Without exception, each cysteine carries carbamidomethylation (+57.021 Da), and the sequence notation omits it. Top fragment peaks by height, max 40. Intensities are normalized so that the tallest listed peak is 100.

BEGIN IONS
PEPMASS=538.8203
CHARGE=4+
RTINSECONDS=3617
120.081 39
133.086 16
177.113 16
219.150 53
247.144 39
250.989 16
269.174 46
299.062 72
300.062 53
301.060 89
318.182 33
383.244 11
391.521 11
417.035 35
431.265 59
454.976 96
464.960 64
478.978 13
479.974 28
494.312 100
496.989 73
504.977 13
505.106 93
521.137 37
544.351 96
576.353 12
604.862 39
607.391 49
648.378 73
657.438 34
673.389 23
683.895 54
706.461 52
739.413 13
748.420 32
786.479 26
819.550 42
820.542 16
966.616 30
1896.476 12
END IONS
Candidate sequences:
* FVAIIIEASGGGAFLVLPLHK	high, 99%
PTMs: none; Formula: C104H166N24O25; Calculated mass: 2151.2456 Da; Matched intensity: 51%; Source protein: Coronin-1C (CORO1C, Q9ULV4); Position in protein: 45-65; Stretches of unproven order: F1-V2, G11-A13, P18-K21
Matched peaks:
120.081  Imm-F
219.150  a(2)
247.144  b(2)
318.182  b(3)
431.265  b(4)
494.312  y(4)
544.351  b(5)
576.353  y(11)++
604.862  y(12)++
607.391  y(5)
648.378  y(13)++
657.438  b(6)
683.895  y(14)++
706.461  y(6)
739.413  y(15)-H2O++
748.420  y(15)++
786.479  b(7)
819.550  y(7)
966.616  y(8)

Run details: The origin of the sample is Homo sapiens. Proteins were cut into peptides with trypsin. Fragmented using HCD.